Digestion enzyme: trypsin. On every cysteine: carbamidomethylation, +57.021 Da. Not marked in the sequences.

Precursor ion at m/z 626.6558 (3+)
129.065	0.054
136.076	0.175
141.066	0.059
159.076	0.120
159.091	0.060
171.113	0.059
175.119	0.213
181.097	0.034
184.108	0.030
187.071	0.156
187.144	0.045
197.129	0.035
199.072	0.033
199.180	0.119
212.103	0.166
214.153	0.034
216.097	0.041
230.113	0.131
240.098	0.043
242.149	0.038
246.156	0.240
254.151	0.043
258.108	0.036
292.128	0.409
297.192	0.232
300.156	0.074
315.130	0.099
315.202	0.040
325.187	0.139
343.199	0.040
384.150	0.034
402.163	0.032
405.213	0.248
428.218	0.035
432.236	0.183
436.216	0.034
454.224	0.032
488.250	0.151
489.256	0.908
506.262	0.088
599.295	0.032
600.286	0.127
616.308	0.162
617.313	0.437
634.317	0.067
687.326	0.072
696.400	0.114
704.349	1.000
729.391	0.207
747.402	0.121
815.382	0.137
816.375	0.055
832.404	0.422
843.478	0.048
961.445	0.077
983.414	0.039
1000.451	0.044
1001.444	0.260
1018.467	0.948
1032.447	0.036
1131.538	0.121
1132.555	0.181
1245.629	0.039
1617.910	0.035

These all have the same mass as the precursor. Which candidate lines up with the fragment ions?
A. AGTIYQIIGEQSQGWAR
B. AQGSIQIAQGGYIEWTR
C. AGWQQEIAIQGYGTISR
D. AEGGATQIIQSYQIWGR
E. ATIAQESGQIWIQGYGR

A

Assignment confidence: 99%
Peak identities: 129.065: b(2) | 136.076: immonium Y | 141.066: int. GT-H2O | 159.076: int. GT | 159.091: immonium W | 171.113: int. IG | 175.119: y(1) | 187.071: int. GE | 212.103: b(3)-H2O | 214.153: int. QI-CO | 216.097: int. QS | 230.113: b(3) | 240.098: int. EQ-H2O | 242.149: int. QI | 246.156: y(2) | 258.108: int. EQ | 292.128: int. YQ | 300.156: int. IGE | 315.130: int. GEQ | 315.202: a(4) | 325.187: b(4)-H2O | 343.199: b(4) | 402.163: int. GEQS | 405.213: int. IYQ | 432.236: y(3) | 488.250: b(5)-H2O | 489.256: y(4) | 506.262: b(5) | 600.286: y(5)-NH3 | 616.308: b(6)-H2O | 617.313: y(5) | 634.317: b(6) | 687.326: y(6)-NH3 | 704.349: y(6) | 729.391: b(7)-H2O | 747.402: b(7) | 815.382: y(7)-NH3 | 832.404: y(7) | 961.445: y(8) | 1000.451: y(9)-H2O | 1001.444: y(9)-NH3 | 1018.467: y(9)